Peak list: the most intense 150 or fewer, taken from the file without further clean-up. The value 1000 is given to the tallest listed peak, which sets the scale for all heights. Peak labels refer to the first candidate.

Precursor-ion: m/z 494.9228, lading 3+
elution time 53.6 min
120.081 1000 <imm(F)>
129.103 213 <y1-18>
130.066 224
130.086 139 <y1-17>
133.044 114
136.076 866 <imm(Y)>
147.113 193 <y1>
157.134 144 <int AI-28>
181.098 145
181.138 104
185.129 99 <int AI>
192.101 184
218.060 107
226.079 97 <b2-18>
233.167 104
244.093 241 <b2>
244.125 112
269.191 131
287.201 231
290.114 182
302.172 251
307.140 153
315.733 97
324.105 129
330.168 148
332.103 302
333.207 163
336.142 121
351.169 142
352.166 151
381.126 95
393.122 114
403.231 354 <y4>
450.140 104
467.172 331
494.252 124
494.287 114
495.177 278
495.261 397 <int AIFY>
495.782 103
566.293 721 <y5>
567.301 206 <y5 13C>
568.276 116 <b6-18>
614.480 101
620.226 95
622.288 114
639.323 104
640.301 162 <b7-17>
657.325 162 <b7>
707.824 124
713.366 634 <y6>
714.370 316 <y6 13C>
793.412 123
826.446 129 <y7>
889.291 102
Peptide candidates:
  NEVATAAIFYGQAK (90%)
Modifications: none
Chemical formula: C67H103N17O21
Calculated monoisotopic mass: 1481.7514 Da
Share of listed intensity explained: 54%
Bond coverage: 6 of 13
Order not shown by the fragments: N1-E2, V3-A7, G11-A13

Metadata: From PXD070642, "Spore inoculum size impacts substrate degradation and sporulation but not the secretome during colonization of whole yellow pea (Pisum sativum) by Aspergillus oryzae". The study covers Lathyrus oleraceus and Aspergillus oryzae RIB40. The sample: material: aqueous extract of colonized pea; time: 7 days; medium: whole yellow pea (solid-state fermentation). Proteolysis was carried out with trypsin. Instrument used: Orbitrap Exploris 480.